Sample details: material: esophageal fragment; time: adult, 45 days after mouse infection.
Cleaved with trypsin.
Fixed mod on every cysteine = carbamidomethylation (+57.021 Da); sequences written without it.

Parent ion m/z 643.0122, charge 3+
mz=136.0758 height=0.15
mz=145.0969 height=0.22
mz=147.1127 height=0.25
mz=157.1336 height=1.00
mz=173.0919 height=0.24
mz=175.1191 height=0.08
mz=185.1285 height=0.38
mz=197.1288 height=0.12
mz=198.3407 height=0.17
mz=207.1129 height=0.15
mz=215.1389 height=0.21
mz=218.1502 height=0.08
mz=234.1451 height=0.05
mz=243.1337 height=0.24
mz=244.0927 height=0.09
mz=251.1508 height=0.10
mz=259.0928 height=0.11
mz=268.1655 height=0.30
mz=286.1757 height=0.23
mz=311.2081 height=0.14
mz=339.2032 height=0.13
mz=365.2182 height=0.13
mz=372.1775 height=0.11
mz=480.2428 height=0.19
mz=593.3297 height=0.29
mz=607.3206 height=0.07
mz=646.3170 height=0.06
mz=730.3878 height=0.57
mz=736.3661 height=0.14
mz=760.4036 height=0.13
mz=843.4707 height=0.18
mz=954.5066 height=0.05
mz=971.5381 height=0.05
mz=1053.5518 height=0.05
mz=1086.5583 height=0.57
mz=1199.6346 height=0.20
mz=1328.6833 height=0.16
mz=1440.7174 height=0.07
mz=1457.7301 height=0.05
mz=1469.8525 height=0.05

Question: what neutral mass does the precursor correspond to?
1926.015 Da, calculated as (m/z − 1.00728) × 3.

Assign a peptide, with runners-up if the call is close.
ALTALEEIDQLHLDFAK
Est. probability: 0.99
Runners-up: n/a

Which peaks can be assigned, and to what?
internal TA-CO = 145.0969; y1 = 147.1127; a2 = 157.1336; internal TA = 173.0919; b2 = 185.1285; internal LT-H2O = 197.1288; internal LT = 215.1389; y2 = 218.1502; internal LE = 243.1337; internal DQ = 244.0927; internal LH = 251.1508; internal EE = 259.0928; b3-H2O = 268.1655; b3 = 286.1757; b4-H2O = 339.2032; y3 = 365.2182; internal LEE = 372.1775; y4 = 480.2428; y5 = 593.3297; y6 = 730.3878; y7 = 843.4707; y8-NH3 = 954.5066; y8 = 971.5381; y9 = 1086.5583; y10 = 1199.6346; y11 = 1328.6833; y12 = 1457.7301

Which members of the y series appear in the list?
y1, y2, y3, y4, y5, y6, y7, y8, y9, y10, y11 and y12.

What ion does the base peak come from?
m/z 157.1336 is labelled a2, which refers to the first 2 residues (AL), charge 1+, minus CO.

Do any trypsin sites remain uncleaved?
The peptide contains none.